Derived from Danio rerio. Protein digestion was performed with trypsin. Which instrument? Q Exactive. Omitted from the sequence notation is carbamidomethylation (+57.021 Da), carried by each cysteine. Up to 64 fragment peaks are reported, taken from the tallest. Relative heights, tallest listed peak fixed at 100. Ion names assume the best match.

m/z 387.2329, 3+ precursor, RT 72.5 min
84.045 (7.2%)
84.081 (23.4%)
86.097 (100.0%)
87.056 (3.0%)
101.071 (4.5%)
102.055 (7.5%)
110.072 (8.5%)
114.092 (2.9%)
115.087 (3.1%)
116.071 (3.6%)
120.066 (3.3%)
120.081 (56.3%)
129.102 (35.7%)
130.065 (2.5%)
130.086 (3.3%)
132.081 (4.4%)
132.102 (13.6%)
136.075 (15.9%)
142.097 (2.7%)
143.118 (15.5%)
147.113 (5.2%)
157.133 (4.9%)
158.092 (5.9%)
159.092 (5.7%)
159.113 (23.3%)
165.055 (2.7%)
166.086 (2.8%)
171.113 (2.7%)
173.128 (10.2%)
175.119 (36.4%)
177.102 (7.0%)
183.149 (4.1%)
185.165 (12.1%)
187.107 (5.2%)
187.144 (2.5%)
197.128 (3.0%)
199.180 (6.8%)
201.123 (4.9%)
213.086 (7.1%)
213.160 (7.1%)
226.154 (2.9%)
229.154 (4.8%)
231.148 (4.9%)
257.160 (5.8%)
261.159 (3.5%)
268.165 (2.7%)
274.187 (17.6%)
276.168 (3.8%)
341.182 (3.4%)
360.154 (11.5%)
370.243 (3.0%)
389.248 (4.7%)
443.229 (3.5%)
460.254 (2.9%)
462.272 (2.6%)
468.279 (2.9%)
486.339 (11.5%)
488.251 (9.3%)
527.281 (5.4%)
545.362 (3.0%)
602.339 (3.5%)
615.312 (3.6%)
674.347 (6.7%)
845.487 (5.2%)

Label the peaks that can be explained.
{"y1+ +R": 175.119, "y2+ +V": 274.187, "y4+ +VL": 486.339, "y7+ +PDF": 845.487, "b2+ +SV": 187.107, "b5+ +KPD": 527.281, "b6+ +F": 674.347, "y1-NH3+": 158.092, "y2-NH3+": 257.160, "y3-NH3+": 370.243, "a2+": 159.113, "int. VL-CO": 185.165, "int. PD": 213.086, "int. VL": 213.160, "int. KP": 226.154, "int. KPD": 341.182, "int. PDF": 360.154, "int. KPDF": 488.251, "immonium K-NH3": 84.081, "immonium L/I": 86.097, "immonium F": 120.081}

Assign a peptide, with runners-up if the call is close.
1. SVKPDFVLVR	near certain, 99%

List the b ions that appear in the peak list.
b2, b5 and b6.